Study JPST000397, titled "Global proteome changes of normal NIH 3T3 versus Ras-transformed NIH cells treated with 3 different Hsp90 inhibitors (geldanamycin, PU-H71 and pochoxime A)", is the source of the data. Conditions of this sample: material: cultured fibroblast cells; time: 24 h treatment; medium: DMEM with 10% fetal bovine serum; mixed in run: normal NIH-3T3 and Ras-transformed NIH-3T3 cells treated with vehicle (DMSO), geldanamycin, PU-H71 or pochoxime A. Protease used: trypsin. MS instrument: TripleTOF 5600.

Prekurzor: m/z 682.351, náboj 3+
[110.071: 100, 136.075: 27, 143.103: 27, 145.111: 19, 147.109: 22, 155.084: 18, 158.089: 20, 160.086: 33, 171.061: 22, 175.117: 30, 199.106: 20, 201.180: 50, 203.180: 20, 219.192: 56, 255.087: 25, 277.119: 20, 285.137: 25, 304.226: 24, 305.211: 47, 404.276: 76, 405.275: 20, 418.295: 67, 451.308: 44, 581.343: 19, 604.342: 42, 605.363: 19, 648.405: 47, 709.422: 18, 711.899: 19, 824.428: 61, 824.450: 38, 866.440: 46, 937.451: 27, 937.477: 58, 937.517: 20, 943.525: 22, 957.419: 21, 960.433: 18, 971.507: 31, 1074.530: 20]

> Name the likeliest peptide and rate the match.
(itraq8)-LYQDFHAFDLSGATR
Estimated confidence: near certain

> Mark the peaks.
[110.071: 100 [Imm-H], 136.075: 27 [Imm-Y], 143.103: 27 [n/a], 145.111: 19 [n/a], 147.109: 22 [n/a], 155.084: 18 [n/a], 158.089: 20 [n/a], 160.086: 33 [n/a], 171.061: 22 [n/a], 175.117: 30 [y1], 199.106: 20 [n/a], 201.180: 50 [n/a], 203.180: 20 [n/a], 219.192: 56 [n/a], 255.087: 25 [n/a], 277.119: 20 [n/a], 285.137: 25 [n/a], 304.226: 24 [n/a], 305.211: 47 [cleaved tag], 404.276: 76 [n/a], 405.275: 20 [n/a], 418.295: 67 [b1], 451.308: 44 [n/a], 581.343: 19 [n/a], 604.342: 42 [y6], 605.363: 19 [n/a], 648.405: 47 [n/a], 709.422: 18 [b3], 711.899: 19 [n/a], 824.428: 61 [n/a], 824.450: 38 [b4], 866.440: 46 [y8], 937.451: 27 [n/a], 937.477: 58 [y9], 937.517: 20 [n/a], 943.525: 22 [a5], 957.419: 21 [n/a], 960.433: 18 [n/a], 971.507: 31 [b5], 1074.530: 20 [y10]]